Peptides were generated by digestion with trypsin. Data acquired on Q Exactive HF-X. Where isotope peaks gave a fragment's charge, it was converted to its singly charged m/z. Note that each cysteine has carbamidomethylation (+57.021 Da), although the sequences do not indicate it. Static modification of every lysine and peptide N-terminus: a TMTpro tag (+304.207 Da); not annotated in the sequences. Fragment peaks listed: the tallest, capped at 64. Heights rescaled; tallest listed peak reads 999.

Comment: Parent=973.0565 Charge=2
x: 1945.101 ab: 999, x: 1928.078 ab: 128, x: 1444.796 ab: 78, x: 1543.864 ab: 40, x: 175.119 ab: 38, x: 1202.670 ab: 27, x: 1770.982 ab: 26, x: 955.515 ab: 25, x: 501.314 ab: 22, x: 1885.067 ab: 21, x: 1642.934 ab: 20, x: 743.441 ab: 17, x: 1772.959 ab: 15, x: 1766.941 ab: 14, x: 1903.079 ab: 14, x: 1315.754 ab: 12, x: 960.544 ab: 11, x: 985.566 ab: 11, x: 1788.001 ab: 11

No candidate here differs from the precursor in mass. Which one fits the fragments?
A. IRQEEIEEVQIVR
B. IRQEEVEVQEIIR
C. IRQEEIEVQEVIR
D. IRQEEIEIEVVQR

Answer: D
b and y ions matched to peaks: 6 for A, 4 for B, 6 for C and 11 for D.

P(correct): 99%
Explained peaks: y1 = 175.119 | y4 = 501.314 | y6 = 743.441 | y8 = 985.566 | b5 = 960.544 | b7 = 1202.670 | b8 = 1315.754 | b9 = 1444.796 | b10 = 1543.864 | b11 = 1642.934 | b12 = 1770.982 | p = 1945.101